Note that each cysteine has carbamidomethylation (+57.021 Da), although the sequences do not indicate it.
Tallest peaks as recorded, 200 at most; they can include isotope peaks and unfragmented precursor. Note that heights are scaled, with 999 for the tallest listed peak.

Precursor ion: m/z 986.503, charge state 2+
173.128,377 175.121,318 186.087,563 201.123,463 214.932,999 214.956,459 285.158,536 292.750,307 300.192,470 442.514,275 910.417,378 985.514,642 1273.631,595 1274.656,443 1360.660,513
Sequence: ANVIDVSPESLTVEATGNR (90%)
Modified residues: none; Theoretical neutral mass: 1970.9909 Da; Bonds covered: 5 of 18; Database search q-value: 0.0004; Observed mass: 1970.991 Da; Residues whose order the peaks leave open: A1-N2, I4-V6, P8-N18
Fragment annotation:
175.121: y1
1273.631: y12
1360.660: y13
186.087: b2
285.158: b3

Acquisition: Organism(s): Mycobacterium tuberculosis. Conditions of this sample: material: cells; medium: Middlebrook 7H9 with OADC; extract: whole-cell lysate, in-gel trypsin digest. The digest was prepared with trypsin. The mass spectrometer used for acquisition was Q Exactive.